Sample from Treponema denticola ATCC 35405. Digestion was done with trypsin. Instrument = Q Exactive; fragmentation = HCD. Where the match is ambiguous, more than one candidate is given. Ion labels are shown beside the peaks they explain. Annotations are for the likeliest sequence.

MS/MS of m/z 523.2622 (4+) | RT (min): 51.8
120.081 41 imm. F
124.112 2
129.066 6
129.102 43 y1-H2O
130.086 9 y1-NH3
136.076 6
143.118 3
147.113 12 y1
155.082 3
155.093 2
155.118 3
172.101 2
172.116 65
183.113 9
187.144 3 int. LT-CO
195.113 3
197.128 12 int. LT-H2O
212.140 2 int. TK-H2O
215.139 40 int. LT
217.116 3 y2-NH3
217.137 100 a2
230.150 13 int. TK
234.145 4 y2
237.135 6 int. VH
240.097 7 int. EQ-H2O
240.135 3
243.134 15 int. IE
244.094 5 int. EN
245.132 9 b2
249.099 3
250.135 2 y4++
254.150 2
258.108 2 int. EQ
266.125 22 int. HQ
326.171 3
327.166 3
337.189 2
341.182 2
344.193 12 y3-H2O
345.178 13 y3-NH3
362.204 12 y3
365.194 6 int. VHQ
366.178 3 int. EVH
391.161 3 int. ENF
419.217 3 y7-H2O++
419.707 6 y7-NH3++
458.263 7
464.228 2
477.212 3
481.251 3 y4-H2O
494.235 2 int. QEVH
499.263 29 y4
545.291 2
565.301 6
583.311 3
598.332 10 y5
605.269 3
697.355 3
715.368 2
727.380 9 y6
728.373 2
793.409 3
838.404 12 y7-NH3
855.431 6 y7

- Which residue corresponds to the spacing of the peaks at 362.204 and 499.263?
  The gap equals 137.059 and corresponds to histidine (H), which has a residue mass of 137.059.

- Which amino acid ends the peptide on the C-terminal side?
  K, that is, lysine.

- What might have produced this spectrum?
  MIELTKENFEQEVHQSK 0.99

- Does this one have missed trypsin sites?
  The count is 1, after K6.